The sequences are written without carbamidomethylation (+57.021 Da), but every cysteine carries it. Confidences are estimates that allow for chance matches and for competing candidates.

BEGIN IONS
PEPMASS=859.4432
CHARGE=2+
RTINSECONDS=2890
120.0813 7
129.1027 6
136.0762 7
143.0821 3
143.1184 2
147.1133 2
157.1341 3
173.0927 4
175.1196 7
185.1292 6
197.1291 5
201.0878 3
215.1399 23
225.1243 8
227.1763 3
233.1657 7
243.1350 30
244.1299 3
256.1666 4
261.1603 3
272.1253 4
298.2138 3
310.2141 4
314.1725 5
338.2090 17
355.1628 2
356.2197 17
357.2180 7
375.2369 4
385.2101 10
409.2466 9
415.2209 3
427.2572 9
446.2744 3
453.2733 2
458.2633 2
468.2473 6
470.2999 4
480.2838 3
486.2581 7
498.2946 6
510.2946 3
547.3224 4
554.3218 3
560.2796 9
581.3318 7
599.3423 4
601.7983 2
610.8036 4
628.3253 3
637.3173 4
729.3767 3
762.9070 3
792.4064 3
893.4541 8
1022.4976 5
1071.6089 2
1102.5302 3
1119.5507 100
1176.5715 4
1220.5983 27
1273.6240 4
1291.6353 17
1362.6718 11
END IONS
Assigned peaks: 175.1196 (y1 +R) | 375.2369 (y3 +SI) | 446.2744 (y4 +A) | 547.3224 (y5 +T) | 792.4064 (y7 +NM) | 893.4541 (y8 +T) | 1022.4976 (y9 +E) | 1119.5507 (y10 +P) | 560.2796 (y10^2) | 1220.5983 (y11 +T) | 610.8036 (y11^2) | 1291.6353 (y12 +A) | 1362.6718 (y13 +A) | 243.1350 (b2 +EL) | 356.2197 (b3 +L) | 427.2572 (b4 +A) | 498.2946 (b5 +A) | 599.3423 (b6 +T) | 1102.5302 (y10-17) | 601.7983 (y11-18^2) | 1273.6240 (y12-18) | 637.3173 (y12-18^2) | 729.3767 (y14-18^2) | 225.1243 (b2-18) | 338.2090 (b3-18) | 409.2466 (b4-18) | 480.2838 (b5-18) | 581.3318 (b6-18) | 215.1399 (a2) | 470.2999 (a5) | 143.0821 (int. AA) | 157.1341 (int. LA-28) | 173.0927 (int. AT) | 185.1292 (int. LA) | 227.1763 (int. LL) | 244.1299 (int. AAT) | 256.1666 (int. LAA) | 298.2138 (int. LLA)
Possible identities: {"ELLAATPETNMTASIR": 0.99}
Modifications: none
Chemical formula: C72H124N20O26S
Monoisotopic mass: 1716.8716 Da
Bond coverage: 12 of 15
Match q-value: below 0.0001
Observed mass: 1716.872 Da
Order taken from the database: E1-L2, N10-M11, S14-I15

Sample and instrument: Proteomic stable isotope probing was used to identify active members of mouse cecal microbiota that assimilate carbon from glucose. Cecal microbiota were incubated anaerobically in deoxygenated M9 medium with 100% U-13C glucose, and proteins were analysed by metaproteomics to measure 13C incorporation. Experimental condition: organism: mouse cecal microbiota; treatment: 100% U-13C glucose labelling; medium: deoxygenated M9 medium with 0.3 g/L sodium thioglycolate; setting: anaerobic incubation. For digestion, trypsin was used. Peptides were fragmented with HCD and the spectra were recorded on Orbitrap Fusion Lumos.